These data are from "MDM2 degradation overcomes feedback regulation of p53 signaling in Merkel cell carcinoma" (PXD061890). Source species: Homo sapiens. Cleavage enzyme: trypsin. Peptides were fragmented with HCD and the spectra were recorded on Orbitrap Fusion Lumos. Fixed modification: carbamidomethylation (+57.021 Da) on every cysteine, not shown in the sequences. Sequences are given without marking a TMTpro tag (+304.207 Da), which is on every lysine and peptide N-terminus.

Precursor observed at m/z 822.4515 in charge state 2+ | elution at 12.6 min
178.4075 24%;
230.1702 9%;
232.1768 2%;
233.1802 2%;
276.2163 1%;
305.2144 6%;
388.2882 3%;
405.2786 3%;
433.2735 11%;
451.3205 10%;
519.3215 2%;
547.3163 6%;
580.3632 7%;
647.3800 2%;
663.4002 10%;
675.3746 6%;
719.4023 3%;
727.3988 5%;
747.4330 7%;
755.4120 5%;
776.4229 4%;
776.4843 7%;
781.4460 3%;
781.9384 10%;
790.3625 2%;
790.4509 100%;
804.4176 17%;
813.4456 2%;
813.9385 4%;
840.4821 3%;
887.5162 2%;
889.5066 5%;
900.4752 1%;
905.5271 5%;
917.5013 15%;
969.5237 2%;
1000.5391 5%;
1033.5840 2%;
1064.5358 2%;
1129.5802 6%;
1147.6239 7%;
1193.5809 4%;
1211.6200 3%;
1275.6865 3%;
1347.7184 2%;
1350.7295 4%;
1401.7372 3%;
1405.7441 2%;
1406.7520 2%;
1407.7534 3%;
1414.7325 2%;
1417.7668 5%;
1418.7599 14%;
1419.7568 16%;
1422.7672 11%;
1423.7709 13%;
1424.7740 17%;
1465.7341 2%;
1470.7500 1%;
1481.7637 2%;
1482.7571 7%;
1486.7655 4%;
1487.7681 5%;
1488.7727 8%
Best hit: QNQELM[Oxidation]EK
Match confidence: 99%
Modifications: oxidation on M6
Precursor error: +2.4 ppm
Share of listed intensity explained: 57%
Precursor neutral mass: 1642.888 Da
Peak annotations: 305.2144: tag ion, 405.2786: a1+, 433.2735: b1+, 451.3205: y1+, 519.3215: a2+, 547.3163: b2+, 580.3632: y2+, 647.3800: a3+, 663.4002: y3-CH4SO+, 675.3746: b3+, 727.3988: y3+, 776.4229: a4+, 776.4843: y4-CH4SO+, 790.4509: p-CH4SO++, 804.4176: b4+, 813.4456: p-H2O++, 813.9385: p-NH3++, 840.4821: y4+, 889.5066: a5+, 900.4752: b5-NH3+, 905.5271: y5-CH4SO+, 917.5013: b5+, 969.5237: y5+, 1000.5391: b6-CH4SO+, 1033.5840: y6-CH4SO+, 1064.5358: b6+, 1129.5802: b7-CH4SO+, 1147.6239: y7-CH4SO+, 1193.5809: b7+, 1211.6200: y7+